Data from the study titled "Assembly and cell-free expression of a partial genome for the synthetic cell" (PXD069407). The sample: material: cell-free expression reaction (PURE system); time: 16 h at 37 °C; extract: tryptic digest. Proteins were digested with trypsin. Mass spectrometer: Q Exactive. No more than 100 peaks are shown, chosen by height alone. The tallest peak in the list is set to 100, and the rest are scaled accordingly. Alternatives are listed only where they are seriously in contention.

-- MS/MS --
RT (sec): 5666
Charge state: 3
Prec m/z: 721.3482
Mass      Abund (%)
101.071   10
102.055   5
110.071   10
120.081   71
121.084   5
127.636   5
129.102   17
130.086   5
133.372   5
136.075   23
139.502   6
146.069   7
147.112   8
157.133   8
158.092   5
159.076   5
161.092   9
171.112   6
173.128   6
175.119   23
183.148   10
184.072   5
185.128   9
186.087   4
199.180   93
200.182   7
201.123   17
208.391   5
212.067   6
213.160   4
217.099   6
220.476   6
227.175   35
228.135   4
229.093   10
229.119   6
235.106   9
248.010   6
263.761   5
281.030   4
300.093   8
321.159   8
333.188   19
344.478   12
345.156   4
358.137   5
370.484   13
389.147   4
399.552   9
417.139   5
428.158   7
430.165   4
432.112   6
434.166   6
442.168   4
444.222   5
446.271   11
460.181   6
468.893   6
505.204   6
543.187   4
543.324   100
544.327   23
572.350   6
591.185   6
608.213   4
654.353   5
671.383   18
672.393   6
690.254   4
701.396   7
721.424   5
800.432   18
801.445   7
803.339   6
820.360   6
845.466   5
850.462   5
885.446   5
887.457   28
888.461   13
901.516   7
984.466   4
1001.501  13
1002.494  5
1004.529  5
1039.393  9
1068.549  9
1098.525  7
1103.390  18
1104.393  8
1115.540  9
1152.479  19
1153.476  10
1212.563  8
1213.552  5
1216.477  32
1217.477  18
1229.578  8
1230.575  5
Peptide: FDGNACVLLNNNSEQPIGTR
Confidence: 99%
Modifications: none | Elemental formula: C90H144N28O32S | Error: +0.3 ppm | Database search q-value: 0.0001 | From protein: Large ribosomal subunit protein uL14 (rplN, P0ADY5) | Protein positions: 79-98 | Residues whose order the peaks leave open: F1-N4, V7-L8, G18-T19
Fragment ions: immonium Q (101.071), immonium E (102.055), immonium F (120.081), immonium F isotope (121.084), y_1-NH3+ (158.092), y_1+ (175.119), a_2+ (235.106), y_3+ (333.188), int. DGNA (358.137), b_4-NH3+ (417.139), int. NNNS (430.165), b_4+ (434.166), y_4+ (446.271), b_5+ (505.204), y_5+ (543.324), y_5+ isotope (544.327), b_6-NH3+ (591.185), b_6+ (608.213), y_6-NH3+ (654.353), y_6+ (671.383), b_7-NH3+ (690.254), y_7+ (800.432), b_8-NH3+ (803.339), b_8+ (820.360), y_8+ (887.457), y_8+ isotope (888.461), y_9-NH3+ (984.466), y_9+ (1001.501), y_10-NH3+ (1098.525), y_10+ (1115.540), y_11-NH3+ (1212.563), y_11+ (1229.578), y_11+ isotope (1230.575)